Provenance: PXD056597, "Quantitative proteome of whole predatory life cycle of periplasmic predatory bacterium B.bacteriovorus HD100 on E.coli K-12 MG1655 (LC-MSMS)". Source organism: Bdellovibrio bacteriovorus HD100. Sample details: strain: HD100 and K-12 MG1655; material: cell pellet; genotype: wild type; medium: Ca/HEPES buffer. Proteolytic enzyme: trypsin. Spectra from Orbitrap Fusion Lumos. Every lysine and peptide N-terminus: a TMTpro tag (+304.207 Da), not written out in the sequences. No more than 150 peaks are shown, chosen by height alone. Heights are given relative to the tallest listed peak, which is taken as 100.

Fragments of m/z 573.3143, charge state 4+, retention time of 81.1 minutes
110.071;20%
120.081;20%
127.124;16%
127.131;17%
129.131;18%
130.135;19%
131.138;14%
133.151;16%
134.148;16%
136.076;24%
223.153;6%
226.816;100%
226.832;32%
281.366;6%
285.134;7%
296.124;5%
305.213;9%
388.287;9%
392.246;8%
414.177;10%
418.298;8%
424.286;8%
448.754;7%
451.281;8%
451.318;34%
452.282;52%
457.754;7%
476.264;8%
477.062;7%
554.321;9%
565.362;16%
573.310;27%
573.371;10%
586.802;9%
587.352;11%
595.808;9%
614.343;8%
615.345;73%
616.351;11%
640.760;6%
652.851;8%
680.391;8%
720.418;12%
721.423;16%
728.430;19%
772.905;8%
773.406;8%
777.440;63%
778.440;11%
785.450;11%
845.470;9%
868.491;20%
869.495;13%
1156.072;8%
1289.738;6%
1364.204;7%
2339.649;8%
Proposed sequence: FYLGTTLEFHPDNK (99%)
Mods: only the fixed ones; Formula: C95[13C]14H162N20[15N]4O29; Error: -0.4 ppm; Share of listed intensity explained: 67%; Bond coverage: 10 of 13; Source protein: D-alanyl-D-alanine carboxypeptidease, putative (Bd1951, Q6MLQ6); Location: 173-186; Measured neutral mass: 2289.228 Da
Explained peaks: y1 (451.318), y2 (565.362), y3 (680.391), y4 (777.440), y5(2+) (457.754), y7(2+) (595.808), b1 (452.282), b2 (615.345), b3 (728.430), b4 (785.450), y7-18(2+) (586.802), y11-18(2+) (772.905), b5-18 (868.491), a1 (424.286), a2 (587.352), precursor(4+) (573.310), internal FH (285.134), internal EFH (414.177), H immonium (110.071), F immonium (120.081), Y immonium (136.076), cleaved tag (305.213), reporter ion (127.124), reporter ion (127.131), reporter ion (129.131), reporter ion (130.135), reporter ion (131.138), reporter ion (133.151), reporter ion (134.148), b2+i (616.351), y11-18(2+)+i (773.406), y4+i (778.440), b5-18+i (869.495)